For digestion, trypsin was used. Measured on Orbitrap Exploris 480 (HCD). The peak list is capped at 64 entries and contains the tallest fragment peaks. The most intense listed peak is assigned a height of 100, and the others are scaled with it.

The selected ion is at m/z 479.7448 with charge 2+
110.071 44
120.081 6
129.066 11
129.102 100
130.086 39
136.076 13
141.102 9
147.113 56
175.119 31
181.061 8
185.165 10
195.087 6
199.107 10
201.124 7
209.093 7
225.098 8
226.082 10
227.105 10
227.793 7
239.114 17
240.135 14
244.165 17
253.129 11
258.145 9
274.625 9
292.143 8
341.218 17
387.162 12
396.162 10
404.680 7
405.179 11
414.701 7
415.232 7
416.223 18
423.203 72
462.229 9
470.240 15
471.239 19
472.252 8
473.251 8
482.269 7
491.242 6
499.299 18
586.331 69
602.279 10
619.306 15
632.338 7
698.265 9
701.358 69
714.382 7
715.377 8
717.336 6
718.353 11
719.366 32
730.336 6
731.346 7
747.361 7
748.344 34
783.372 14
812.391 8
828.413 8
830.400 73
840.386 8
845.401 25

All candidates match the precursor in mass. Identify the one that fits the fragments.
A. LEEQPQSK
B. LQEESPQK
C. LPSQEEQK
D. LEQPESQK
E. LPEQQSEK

LPEQQSEK (E). Looking at matched b and y ions, we get 4 for A, 5 for B, 5 for C, 5 for D and 7 for E.

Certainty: 0.99
Peak assignments:
129.102: y1-H2O
423.203: y7²⁺
147.113: y1
130.086: y1-NH3
748.344: y6
845.401: y7
471.239: precursor-NH3²⁺
619.306: y5
602.279: y5-NH3
258.145: y2-H2O
812.391: b7
730.336: y6-H2O
491.242: y4
Probable second peptide in the scan: KEDSPNLR [z=2] - y1 175.119, y4 499.299, y5 586.331, y6 701.358, y7 830.400